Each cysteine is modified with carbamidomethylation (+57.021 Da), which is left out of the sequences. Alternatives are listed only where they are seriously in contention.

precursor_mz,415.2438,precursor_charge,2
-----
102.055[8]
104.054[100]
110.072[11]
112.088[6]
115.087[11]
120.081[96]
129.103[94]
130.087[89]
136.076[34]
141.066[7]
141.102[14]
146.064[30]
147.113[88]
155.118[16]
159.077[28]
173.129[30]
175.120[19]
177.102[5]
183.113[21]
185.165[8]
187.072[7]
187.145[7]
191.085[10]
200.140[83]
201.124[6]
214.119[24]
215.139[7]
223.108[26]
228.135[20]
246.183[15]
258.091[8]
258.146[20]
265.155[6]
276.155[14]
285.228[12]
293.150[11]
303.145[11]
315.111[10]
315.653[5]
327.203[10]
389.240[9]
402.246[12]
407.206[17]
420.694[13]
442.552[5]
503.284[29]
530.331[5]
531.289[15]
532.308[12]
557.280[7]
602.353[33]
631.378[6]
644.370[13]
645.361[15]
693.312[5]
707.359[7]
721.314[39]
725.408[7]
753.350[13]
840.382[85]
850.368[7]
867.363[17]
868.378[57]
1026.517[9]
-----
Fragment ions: 102.055 imm. E | 129.103 y1-H2O | 130.087 y1-NH3 | 147.113 y1 | 200.140 a2 | 228.135 b2 | 258.146 y2-H2O | 276.155 y2 | 327.203 b3 | 389.240 y3 | 503.284 y4 | 602.353 y5
Leading candidate: NLVNLEK, 0.98
PTMs: none | Calculated monoisotopic mass: 828.4705 Da | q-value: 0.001 | Measured neutral mass: 828.473 Da | Order not shown by the fragments: N1-L2

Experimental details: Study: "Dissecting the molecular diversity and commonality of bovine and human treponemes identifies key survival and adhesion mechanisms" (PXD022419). The sample: material: cell pellet. Peptides were generated by digestion with trypsin. The instrument was Q Exactive.